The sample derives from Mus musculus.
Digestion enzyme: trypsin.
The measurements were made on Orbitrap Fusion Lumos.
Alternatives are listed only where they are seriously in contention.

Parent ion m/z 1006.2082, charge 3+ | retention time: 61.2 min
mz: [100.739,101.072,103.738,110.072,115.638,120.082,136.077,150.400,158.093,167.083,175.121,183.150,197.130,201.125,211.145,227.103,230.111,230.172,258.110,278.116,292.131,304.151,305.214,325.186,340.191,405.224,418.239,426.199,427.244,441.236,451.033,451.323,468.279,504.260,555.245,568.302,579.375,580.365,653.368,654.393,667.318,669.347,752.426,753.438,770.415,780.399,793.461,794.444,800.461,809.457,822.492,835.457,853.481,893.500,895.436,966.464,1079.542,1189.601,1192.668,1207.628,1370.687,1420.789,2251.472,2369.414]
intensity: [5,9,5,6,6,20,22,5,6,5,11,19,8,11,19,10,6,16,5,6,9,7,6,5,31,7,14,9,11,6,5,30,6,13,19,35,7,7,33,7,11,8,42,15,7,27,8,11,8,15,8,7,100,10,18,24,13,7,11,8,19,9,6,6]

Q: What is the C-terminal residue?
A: R, arginine.

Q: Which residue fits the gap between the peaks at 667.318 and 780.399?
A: The spacing comes out at 113.081. That corresponds to leucine or isoleucine (L/I), residue mass 113.084.

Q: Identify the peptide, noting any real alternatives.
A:
1. (tmtpro)-YGQVTPLEIDILYQLADLYNASGR (prob. 99%)

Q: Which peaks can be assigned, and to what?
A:
175.121 → y1
504.260 → y5
667.318 → y6
780.399 → y7
895.436 → y8
966.464 → y9
1079.542 → y10
1207.628 → y11
1370.687 → y12
468.279 → b1
653.368 → b3
752.426 → b4
853.481 → b5
1192.668 → b8
1420.789 → b10
158.093 → y1-NH3
1189.601 → y11-H2O
835.457 → b5-H2O
183.150 → int. PL-CO
201.125 → int. VT
211.145 → int. PL
278.116 → int. YN
292.131 → int. YQ
340.191 → int. PLE
441.236 → int. TPLE
568.302 → int. PLEID
101.072 → Q immonium
136.077 → Y immonium

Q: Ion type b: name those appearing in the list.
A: b1, b3, b4, b5, b8 and b10.

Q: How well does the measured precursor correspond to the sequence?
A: Compared with the calculated m/z (1006.2032), the error amounts to +5.0 ppm.

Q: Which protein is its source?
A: Electrogenic aspartate/glutamate antiporter SLC25A12, mitochondrial (Slc25a12, Q8BH59), residues 260 to 283.